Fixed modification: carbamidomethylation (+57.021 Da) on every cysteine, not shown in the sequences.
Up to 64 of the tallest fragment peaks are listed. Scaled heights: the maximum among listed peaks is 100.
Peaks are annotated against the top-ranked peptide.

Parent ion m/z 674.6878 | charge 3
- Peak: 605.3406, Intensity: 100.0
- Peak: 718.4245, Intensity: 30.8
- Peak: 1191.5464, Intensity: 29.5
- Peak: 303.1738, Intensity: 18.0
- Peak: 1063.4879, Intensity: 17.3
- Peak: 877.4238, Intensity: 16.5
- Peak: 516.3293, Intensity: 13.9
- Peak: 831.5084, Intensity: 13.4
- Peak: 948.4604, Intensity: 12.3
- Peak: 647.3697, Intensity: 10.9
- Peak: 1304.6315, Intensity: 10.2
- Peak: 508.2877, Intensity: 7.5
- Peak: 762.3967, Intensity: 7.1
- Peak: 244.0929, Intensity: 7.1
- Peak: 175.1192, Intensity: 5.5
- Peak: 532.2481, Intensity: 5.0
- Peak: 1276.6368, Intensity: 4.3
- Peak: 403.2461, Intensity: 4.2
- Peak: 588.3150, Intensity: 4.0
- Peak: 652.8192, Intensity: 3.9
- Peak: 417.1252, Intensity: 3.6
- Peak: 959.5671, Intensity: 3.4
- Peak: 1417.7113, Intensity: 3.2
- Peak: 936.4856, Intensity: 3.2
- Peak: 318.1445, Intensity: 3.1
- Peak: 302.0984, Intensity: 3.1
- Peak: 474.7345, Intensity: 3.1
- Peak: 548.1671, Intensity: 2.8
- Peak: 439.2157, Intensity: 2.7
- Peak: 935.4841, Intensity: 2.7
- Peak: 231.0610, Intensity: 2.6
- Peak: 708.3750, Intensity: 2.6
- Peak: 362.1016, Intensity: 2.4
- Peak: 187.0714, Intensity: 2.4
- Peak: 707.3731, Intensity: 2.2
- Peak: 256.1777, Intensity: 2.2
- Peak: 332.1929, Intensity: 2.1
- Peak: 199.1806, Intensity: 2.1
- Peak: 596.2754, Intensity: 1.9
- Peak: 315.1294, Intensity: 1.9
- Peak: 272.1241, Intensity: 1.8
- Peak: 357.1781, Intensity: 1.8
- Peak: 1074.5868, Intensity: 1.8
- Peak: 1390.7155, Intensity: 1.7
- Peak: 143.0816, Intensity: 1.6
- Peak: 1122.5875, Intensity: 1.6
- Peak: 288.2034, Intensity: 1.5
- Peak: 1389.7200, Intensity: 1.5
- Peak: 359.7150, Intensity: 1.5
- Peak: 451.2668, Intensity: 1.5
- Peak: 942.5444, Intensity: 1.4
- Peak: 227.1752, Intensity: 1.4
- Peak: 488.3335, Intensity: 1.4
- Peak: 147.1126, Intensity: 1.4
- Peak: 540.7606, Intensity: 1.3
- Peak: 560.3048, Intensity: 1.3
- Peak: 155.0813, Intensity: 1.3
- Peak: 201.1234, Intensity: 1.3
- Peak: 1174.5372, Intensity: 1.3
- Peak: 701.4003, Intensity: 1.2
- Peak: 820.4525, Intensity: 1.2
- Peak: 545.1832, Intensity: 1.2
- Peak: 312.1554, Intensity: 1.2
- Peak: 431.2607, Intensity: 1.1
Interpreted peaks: y(1) at 175.1192, y(2) at 288.2034, y(3) at 451.2668, y(4) at 508.2877, y(5) at 605.3406, y(5)^2 at 303.1738, y(6) at 718.4245, y(6)^2 at 359.7150, y(7) at 831.5084, y(8) at 959.5671, y(9) at 1074.5868, b(2) at 256.1777, b(3) at 403.2461, b(4) at 516.3293, b(5) at 647.3697, b(6) at 762.3967, b(7) at 877.4238, b(7)^2 at 439.2157, b(8) at 948.4604, b(8)^2 at 474.7345, b(9) at 1063.4879, b(9)^2 at 532.2481, b(10) at 1191.5464, b(10)^2 at 596.2754, b(11) at 1304.6315, b(11)^2 at 652.8192, b(12) at 1417.7113, y(5)-NH3 at 588.3150, y(6)-NH3 at 701.4003, y(8)-NH3 at 942.5444, a(4) at 488.3335, a(11) at 1276.6368, a(12) at 1389.7200, int PG at 155.0813, int DA at 187.0714, int LL-CO at 199.1806, int LL at 227.1752, int DD at 231.0610, int DQ at 244.0929, int DDA at 302.0984, int ADQ at 315.1294, int PGY at 318.1445, int DQL at 357.1781, int MDD at 362.1016, int DDAD at 417.1252, a(12) iso1 at 1390.7155
Putative peptide: RVFIMDDADQLLPGYLR, 99%
Molecular formula: C91H144N24O26S | Precursor error: +0.6 ppm | Taxon: Cupriavidus necator
Probable second peptide in the scan: AAELQAGGSLSVDLFEVGQK/3 at m/z 673.68, with b(2) at 143.0816, y(1) at 147.1126, b(3) at 272.1241, y(3) at 332.1929, y(4) at 431.2607, y(5) at 560.3048, y(6) at 707.3731, y(7) at 820.4525, y(8) at 935.4841

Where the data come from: Biological source: Cupriavidus necator H16. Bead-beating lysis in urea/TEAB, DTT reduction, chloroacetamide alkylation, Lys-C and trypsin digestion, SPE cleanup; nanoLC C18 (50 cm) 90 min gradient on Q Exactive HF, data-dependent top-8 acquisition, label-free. Sample conditions: strain: H16 (DSM 428); genome: GCA_000009285.2; material: whole cells; setting: chemostat steady state; medium: minimal medium, ammonium limitation (fructose carbon source); dilution rate: 0.20 per hour. The proteins had been digested by trypsin. For these measurements the instrument was Q Exactive HF and fragmentation was done by HCD.